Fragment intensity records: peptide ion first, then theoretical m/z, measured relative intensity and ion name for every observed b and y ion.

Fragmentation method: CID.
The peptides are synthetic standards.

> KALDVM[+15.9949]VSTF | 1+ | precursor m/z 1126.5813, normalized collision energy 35
BEGIN PEAKS
428.2504=27 b4
453.2344=4 y4
527.3188=56 b5
600.2698=7 y5
674.3542=34 b6
699.3382=15 y6
773.4226=97 b7
814.3651=4 y7
860.4546=52 b8
927.4492=9 y8
961.5023=100 b9
998.4863=12 y9
END PEAKS

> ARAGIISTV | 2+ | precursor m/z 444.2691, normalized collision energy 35
BEGIN PEAKS
219.1339=26 y2
228.1455=6 b2
299.1826=1 b3
306.1660=45 y3
335.2057=2 b7++
356.2041=4 b4
385.7296=70 b8++
408.7505=3 y8++
419.2500=24 y4
469.2881=38 b5
582.3722=100 b6
660.3926=8 y7
669.4042=42 b7
770.4519=49 b8
END PEAKS

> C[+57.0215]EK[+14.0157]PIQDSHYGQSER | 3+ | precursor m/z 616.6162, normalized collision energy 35
BEGIN PEAKS
175.1190=1 y1
290.0805=4 b2
304.1616=2 y2
370.1721=2 y6++
385.6969=3 b6++
391.1936=5 y3
432.1911=4 b3
438.7016=25 y7++
443.2104=5 b7++
482.2176=100 y8++
486.7264=4 b8++
519.2521=8 y4
529.2439=3 b4
539.7311=3 y9++
555.2559=42 b9++
576.2736=76 y5
603.7603=9 y10++
636.7875=21 b10++
642.3279=8 b5
660.3024=2 y11++
665.2982=7 b11++
708.8287=27 y12++
729.3275=8 b12++
739.3369=96 y6
770.3865=6 b6
772.8436=4 b13++
779.8840=9 y13++
837.3649=15 b14++
844.4053=1 y14++
876.3959=8 y7
885.4135=70 b7
963.4279=3 y8
972.4455=20 b8
1078.4548=3 y9
1109.5044=1 b9
END PEAKS

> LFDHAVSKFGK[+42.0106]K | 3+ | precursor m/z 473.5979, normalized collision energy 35
BEGIN PEAKS
147.1128=2 y1
261.1598=10 b2
342.1792=3 b6++
368.7213=3 y6++
374.2398=11 y3
376.1867=2 b3
385.6952=2 b7++
449.7427=2 b8++
453.7740=4 y8++
513.2456=5 b4
521.3082=17 y4
522.3035=23 y9++
523.2769=3 b9++
579.8170=100 y10++
584.2827=1 b5
636.8404=4 b11++
653.3511=57 y11++
683.3511=5 b6
736.4352=3 y6
770.3832=3 b7
835.5036=2 y7
898.4781=2 b8
906.5407=1 y8
END PEAKS

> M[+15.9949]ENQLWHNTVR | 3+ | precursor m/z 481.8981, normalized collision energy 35
BEGIN PEAKS
277.0853=7 b2
313.6721=27 y5++
375.2350=3 y3
406.7117=37 y6++
463.2538=33 y7++
489.2780=17 y4
519.1868=13 b4
527.2831=13 y8++
584.3045=100 y9++
585.7535=13 b9++
626.3369=17 y5
632.2708=7 b5
648.8258=30 y10++
812.4162=3 y6
END PEAKS